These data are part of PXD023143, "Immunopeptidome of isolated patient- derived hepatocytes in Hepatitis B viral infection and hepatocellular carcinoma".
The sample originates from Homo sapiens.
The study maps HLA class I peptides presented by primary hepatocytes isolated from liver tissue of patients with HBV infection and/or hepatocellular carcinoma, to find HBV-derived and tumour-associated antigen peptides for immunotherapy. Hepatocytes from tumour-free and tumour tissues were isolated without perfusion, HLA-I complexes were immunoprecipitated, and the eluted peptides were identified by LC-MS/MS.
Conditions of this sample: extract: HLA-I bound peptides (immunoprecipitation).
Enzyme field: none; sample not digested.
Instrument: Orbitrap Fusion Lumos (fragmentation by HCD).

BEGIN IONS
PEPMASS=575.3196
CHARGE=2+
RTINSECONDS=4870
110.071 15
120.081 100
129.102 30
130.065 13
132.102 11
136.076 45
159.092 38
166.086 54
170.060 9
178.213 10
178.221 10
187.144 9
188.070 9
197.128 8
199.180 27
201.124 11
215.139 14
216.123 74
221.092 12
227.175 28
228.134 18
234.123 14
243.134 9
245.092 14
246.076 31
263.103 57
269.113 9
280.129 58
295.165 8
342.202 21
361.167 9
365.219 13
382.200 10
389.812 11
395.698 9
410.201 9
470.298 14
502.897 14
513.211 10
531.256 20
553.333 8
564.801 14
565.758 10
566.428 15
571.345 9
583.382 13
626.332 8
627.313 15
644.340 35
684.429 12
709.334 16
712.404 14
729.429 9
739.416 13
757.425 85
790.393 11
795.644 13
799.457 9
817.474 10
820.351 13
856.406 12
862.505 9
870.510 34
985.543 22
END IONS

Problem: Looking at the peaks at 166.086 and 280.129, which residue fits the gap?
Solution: A difference of 114.043 is observed; it matches asparagine (N), residue mass 114.043.

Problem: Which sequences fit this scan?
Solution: WTKDILINF (prob. 99%)

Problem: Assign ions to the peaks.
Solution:
166.086  y1
280.129  y2
862.505  y7
531.256  b4
644.340  b5
757.425  b6
870.510  b7
263.103  y2-NH3
626.332  b5-H2O
627.313  b5-NH3
739.416  b6-H2O
729.429  a6
199.180  int IL-CO
227.175  int IL
228.134  int IN
342.202  int DIL
470.298  int KDIL
120.081  imm F
159.092  imm W

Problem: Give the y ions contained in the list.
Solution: y1, y2 and y7.

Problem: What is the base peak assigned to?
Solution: For m/z 120.081, the assignment is imm F: the immonium ion of phenylalanine.

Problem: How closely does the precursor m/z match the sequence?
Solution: m/z (calc) = 575.3188; error = +1.4 ppm.

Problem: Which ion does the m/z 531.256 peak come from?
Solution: It is b4 at m/z 531.256: the first 4 residues (WTKD), charge 1+.